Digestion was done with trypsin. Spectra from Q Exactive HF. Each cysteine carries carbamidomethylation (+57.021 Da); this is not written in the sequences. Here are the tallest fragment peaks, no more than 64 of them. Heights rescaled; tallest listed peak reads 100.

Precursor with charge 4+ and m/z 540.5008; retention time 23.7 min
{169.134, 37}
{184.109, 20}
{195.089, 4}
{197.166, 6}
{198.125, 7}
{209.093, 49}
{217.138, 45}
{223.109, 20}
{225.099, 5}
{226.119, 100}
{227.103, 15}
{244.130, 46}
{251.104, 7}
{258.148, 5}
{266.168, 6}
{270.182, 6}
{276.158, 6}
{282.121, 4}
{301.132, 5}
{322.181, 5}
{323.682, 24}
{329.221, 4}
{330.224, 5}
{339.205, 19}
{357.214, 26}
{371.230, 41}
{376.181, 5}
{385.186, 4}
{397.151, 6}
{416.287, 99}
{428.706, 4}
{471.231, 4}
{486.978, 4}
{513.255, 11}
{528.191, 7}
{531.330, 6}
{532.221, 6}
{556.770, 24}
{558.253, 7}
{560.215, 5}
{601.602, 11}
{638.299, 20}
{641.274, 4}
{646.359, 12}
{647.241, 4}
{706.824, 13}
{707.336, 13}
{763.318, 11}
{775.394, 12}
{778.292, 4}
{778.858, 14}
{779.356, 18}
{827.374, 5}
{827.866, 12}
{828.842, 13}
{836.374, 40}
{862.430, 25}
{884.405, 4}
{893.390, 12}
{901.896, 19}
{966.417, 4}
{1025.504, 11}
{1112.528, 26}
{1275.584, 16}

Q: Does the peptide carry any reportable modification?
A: Yes, the peptide bears deamidation on N5 and deamidation on N14.

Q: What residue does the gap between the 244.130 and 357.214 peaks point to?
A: The observed gap, 113.084, agrees with the residue mass of leucine or isoleucine (L/I), 113.084.

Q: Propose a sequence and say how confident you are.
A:
#1 DKIMN[Deamidated]GSHYSYSEN[Deamidated]RVEK (98%)

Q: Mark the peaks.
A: internal YS-CO = 223.109; internal SH = 225.099; b_2-H2O = 226.119; b_2-NH3 = 227.103; b_2 = 244.130; internal YS = 251.104; y_2-H2O = 258.148; y_4^2 = 266.168; y_2 = 276.158; internal GSH = 282.121; internal HY = 301.132; y_5^2 = 323.682; a_3 = 329.221; b_3-H2O = 339.205; b_3 = 357.214; internal N[Deamidated]GSH = 397.151; b_4-NH3 = 471.231; y_8^2 = 513.255; y_4 = 531.330; y_9^2 = 556.770; y_15^3 = 601.602; y_10^2 = 638.299; y_5 = 646.359; y_11^2 = 706.824; y_6 = 775.394; y_13^2 = 778.858; y_13^2 iso1 = 779.356; y_14-H2O^2 = 827.374; y_14-NH3^2 = 827.866; y_14^2 = 836.374; y_7 = 862.430; b_8 = 884.405; y_15-NH3^2 = 893.390; y_15^2 = 901.896; y_8 = 1025.504; y_9 = 1112.528; y_10 = 1275.584

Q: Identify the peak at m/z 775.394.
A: Identity of m/z 775.394: y_6 - the last 6 residues (ENRVEK), charge 1+.